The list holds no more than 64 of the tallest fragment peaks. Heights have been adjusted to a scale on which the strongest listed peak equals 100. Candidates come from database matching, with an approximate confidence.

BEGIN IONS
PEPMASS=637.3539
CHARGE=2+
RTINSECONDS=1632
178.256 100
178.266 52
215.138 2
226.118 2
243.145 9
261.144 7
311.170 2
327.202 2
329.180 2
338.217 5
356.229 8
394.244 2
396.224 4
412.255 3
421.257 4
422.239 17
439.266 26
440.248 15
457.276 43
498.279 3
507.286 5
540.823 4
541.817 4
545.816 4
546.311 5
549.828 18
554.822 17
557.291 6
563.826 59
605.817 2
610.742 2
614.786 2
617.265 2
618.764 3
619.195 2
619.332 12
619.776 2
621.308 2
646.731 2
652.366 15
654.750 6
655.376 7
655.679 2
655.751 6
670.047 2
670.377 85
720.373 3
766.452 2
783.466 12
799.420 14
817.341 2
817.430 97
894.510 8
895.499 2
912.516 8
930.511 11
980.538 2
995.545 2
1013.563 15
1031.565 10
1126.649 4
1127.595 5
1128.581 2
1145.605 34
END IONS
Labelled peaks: 215.138: int. TL | 226.118: b2-NH3 | 243.145: b2 | 261.144: y2 | 311.170: int. NTL-H2O | 327.202: int. PTK | 329.180: int. NTL | 439.266: b4-H2O | 440.248: b4-NH3 | 457.276: b4 | 498.279: b9-H2O²⁺ | 507.286: b9²⁺ | 554.822: b10-H2O²⁺ | 557.291: int. PTKET | 563.826: b10²⁺ | 619.332: y5 | 655.376: b6 | 670.377: int. PTKETI | 720.373: y6 | 766.452: b7-NH3 | 783.466: b7 | 799.420: y7-H2O | 817.430: y7 | 894.510: b8-H2O | 912.516: b8 | 930.511: y8 | 995.545: b9-H2O | 1013.563: b9 | 1031.565: y9 | 1126.649: b10 | 1127.595: y10-H2O | 1128.581: y10-NH3 | 1145.605: y10
Potential peptides: {"KNTLPTKETIE": "secure, 99%"}
Modifications: none
Calculated mass: 1272.6925 Da
Precursor error: +0.6 ppm
Explained intensity: 65%
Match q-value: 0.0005
Protein match: Thymosin beta-10 (TMSB10, P63313)
Taxon: Homo sapiens
Measured neutral mass: 1272.693 Da

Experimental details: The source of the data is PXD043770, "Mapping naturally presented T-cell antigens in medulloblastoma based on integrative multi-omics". This one is from Homo sapiens. Conditions of this sample: material: brain tumor tissue; clinical group: medulloblastoma; extract: HLA class I immunoprecipitation (W6/32). Digestion enzyme: none used. The instrument was Orbitrap Fusion Lumos, and the fragmentation method was CID.